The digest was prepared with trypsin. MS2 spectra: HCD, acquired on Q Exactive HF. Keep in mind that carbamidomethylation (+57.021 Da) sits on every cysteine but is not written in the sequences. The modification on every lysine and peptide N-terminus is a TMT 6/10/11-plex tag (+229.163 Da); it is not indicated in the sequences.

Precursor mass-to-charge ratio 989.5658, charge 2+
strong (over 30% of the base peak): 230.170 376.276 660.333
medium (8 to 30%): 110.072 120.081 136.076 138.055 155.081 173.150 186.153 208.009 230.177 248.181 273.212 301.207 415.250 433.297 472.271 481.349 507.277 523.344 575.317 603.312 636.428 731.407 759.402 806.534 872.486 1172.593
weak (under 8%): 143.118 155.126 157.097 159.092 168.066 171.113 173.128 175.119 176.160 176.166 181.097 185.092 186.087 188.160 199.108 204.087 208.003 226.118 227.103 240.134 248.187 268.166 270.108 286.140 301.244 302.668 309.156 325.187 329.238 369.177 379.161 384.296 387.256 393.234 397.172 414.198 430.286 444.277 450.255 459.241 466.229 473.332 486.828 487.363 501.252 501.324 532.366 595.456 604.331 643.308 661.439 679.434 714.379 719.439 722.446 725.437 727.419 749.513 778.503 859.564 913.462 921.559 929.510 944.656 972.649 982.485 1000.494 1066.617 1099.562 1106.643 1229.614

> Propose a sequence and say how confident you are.
ANGMGVIGQDGLLFK
Probability: 0.99

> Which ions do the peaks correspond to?
120.08  immonium F
230.17  cleaved tag
273.21  a(1)
286.14  internal-DGL
301.21  b(1)
376.28  y(1)
387.26  a(2)
414.20  internal-IGQD
415.25  b(2)
444.28  a(3)
472.27  b(3)
523.34  y(2)
575.32  a(4)
603.31  b(4)
636.43  y(3)
643.31  b(5)-NH3
660.33  b(5)
731.41  a(6)
749.51  y(4)
759.40  b(6)
806.53  y(5)
872.49  b(7)
921.56  y(6)
929.51  b(8)
1106.64  y(8)
1172.59  b(10)
1229.61  b(11)
Likely interfering peptide: YGGPPPDSVYSGVQPGIGTEVFVGK [z=3] - y(2) 433.30, b(2) 450.26, b(3) 507.28, y(3) 532.37, b(4) 604.33, y(4) 679.43, y(5) 778.50, b(7) 913.46, b(8) 1000.49, b(9) 1099.56